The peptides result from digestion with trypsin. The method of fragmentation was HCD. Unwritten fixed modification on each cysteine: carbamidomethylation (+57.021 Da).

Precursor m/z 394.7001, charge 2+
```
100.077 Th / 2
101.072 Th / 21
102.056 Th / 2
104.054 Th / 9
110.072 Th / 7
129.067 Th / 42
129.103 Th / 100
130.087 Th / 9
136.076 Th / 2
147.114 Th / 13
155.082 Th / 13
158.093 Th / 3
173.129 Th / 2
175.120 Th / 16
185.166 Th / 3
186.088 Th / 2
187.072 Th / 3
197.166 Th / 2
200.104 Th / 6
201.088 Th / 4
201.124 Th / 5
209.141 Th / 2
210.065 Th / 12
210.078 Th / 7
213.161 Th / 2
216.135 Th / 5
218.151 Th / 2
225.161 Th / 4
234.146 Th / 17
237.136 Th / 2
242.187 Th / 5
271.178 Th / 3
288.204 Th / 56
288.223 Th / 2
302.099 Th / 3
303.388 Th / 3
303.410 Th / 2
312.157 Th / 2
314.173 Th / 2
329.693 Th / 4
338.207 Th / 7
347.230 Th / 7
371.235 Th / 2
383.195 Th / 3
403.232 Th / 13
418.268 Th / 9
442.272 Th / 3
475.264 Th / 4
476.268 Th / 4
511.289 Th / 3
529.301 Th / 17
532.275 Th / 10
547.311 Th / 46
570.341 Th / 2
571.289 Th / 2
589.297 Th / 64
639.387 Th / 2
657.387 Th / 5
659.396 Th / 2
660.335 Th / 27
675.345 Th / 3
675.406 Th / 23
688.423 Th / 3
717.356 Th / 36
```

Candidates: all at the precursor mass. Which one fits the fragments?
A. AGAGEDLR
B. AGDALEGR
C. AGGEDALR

Answer: A
Matched ions (b and y): 9 for A, 4 for B and 6 for C.

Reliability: 99%
Ion assignments: {"101.072": "a(2)", "102.056": "Imm-E", "129.067": "b(2)", "158.093": "y(1)-17", "175.120": "y(1)", "186.088": "internal GAG", "187.072": "internal GE", "200.104": "b(3)", "271.178": "y(2)-17", "288.204": "y(2)", "302.099": "internal GED", "403.232": "y(3)", "532.275": "y(4)", "571.289": "y(5)-18", "589.297": "y(5)", "660.335": "y(6)", "717.356": "y(7)"}